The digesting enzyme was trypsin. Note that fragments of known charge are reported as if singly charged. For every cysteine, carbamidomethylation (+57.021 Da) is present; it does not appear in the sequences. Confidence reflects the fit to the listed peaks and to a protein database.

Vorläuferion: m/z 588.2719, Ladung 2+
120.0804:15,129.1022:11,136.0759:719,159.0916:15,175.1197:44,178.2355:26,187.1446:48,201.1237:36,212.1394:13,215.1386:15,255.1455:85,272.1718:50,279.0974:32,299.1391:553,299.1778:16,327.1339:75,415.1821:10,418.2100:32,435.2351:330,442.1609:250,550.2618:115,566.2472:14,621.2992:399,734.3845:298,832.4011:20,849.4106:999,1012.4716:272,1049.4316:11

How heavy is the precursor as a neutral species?
1174.529 Da, obtained as 2 × (m/z − 1.00728).

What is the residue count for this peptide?
The peptide has 9 residues.

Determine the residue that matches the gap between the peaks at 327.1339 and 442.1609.
The gap amounts to 115.0270; the matching residue is aspartate (D) at residue mass 115.0269.

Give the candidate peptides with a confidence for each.
- YYDIADYPR (confidence 99%)

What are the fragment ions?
{"136.0759": "imm. Y", "175.1197": "y1", "255.1455": "y2-NH3", "272.1718": "y2", "279.0974": "internal YD", "299.1391": "a2", "327.1339": "b2", "415.1821": "internal DIAD", "418.2100": "y3-NH3", "435.2351": "y3", "442.1609": "b3", "550.2618": "y4", "621.2992": "y5", "734.3845": "y6", "849.4106": "y7", "1012.4716": "y8"}

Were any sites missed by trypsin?
None were missed.

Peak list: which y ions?
y1, y2, y3, y4, y5, y6, y7 and y8.